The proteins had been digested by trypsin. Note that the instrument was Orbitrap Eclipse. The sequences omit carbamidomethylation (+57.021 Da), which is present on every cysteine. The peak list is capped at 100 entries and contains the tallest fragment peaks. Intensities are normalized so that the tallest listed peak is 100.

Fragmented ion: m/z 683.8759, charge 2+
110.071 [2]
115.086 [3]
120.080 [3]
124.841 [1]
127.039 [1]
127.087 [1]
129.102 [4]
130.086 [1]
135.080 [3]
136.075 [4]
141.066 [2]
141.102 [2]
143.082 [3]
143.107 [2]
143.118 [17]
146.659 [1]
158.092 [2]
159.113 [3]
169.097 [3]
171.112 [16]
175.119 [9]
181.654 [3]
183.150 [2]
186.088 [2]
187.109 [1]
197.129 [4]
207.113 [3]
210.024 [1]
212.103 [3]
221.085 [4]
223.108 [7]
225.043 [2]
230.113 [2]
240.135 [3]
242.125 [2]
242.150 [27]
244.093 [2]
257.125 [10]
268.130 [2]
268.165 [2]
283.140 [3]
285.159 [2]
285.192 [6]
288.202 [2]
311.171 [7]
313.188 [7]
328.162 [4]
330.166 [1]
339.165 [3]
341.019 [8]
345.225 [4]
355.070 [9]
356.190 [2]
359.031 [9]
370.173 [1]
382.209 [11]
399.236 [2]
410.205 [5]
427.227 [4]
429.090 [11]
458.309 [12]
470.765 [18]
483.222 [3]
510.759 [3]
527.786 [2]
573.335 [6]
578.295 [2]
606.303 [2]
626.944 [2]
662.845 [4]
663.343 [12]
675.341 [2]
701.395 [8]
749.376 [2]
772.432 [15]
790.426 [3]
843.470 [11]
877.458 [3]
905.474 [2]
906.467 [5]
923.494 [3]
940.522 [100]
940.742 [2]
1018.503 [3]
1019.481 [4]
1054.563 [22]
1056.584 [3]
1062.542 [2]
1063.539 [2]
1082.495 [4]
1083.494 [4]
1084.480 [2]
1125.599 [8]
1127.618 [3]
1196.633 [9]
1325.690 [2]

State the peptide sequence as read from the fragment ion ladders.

The neutral mass calculated from the precursor m/z 683.8759 and charge 2+ is 1365.737 Da.

Reading from the C-terminal end, the y series starts at water plus a proton (19.018):
y1 175.119: +156.101 = R
y2 288.202: +113.083 = L/I
y3 345.225: +57.023 = G
y4 458.309: +113.084 = L/I
y5 573.335: +115.026 = D
y6 701.395: +128.060 = Q
y7 772.432: +71.037 = A
y8 843.470: +71.038 = A
y9 940.522: +97.052 = P
y10 1054.563: +114.041 = N
y11 1125.599: +71.036 = A
y12 1196.633: +71.034 = A
Interval from the last y ion to the full peptide (MH+): 170.11 = perhaps A + V, or G + L/I (order unknown)

b series, N-terminal residue first, counted from a proton (1.007):
b2 171.112: +170.105 = perhaps A + V, or G + L/I (order unknown)
b3 242.150: +71.038 = A
b4 313.188: +71.038 = A
b5 427.227: +114.039 = N

That gives [170.105]AANPAAQDLGLR; these steps do not settle the rest. Each L may be isoleucine.

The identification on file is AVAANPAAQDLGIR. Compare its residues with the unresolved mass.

Gap 170.105 -> AV (170.106)
Peptide mass: 1365.736 Da (calculated).

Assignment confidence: very high
Fragment ions: 115.09 (internal AA-CO), 141.10 (internal PA-CO), 143.08 (internal AA), 143.12 (a2), 158.09 (y1-NH3), 169.10 (internal PA), 171.11 (b2), 175.12 (y1), 186.09 (internal AN), 212.10 (internal NP), 240.14 (internal PAA), 242.15 (b3), 244.09 (internal QD), 257.13 (internal AAN), 283.14 (internal ANP), 285.19 (a4), 288.20 (y2), 313.19 (b4), 345.23 (y3), 356.19 (internal VAAN), 399.24 (a5), 410.21 (b5-NH3), 427.23 (b5), 458.31 (y4), 470.77 (y9²⁺), 483.22 (internal PAAQD), 527.79 (y10²⁺), 573.34 (y5), 578.30 (b7-NH3), 701.40 (y6), 772.43 (y7), 843.47 (y8), 923.49 (y9-NH3), 940.52 (y9), 1054.56 (y10), 1125.60 (y11), 1196.63 (y12)